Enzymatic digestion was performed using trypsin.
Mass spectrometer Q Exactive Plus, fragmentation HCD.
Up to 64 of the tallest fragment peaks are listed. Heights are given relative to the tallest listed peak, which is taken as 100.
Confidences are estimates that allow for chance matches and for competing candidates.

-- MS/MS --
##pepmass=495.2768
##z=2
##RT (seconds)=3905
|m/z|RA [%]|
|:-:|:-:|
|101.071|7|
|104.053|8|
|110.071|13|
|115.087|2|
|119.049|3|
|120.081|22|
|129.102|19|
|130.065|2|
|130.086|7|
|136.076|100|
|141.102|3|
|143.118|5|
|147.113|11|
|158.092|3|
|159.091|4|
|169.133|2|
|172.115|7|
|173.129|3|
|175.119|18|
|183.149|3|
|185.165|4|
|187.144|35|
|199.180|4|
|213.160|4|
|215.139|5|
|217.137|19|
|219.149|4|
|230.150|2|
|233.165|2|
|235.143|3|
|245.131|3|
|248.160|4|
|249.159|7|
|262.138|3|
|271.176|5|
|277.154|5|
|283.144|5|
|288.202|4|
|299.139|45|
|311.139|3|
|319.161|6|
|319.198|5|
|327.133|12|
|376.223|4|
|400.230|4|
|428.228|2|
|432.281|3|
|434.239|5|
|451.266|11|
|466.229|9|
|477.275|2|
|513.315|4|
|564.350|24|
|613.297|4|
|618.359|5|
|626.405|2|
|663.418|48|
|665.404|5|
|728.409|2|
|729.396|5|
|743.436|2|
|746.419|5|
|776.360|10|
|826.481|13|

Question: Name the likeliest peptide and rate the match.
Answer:
  YYVLYIR - firm

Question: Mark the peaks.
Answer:
175.119 → y1
288.202 → y2
451.266 → y3
564.350 → y4
663.418 → y5
826.481 → y6
327.133 → b2
158.092 → y1-17
271.176 → y2-17
434.239 → y3-17
299.139 → a2
185.165 → internal VL-28
213.160 → internal VL
249.159 → internal LY-28
277.154 → internal LY
376.223 → internal YVL
136.076 → immonium Y

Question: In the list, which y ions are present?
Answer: y1, y2, y3, y4, y5 and y6.

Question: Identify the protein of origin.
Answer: Arpin (ARPIN, Q7Z6K5), residues 59 to 65.

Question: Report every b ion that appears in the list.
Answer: b2.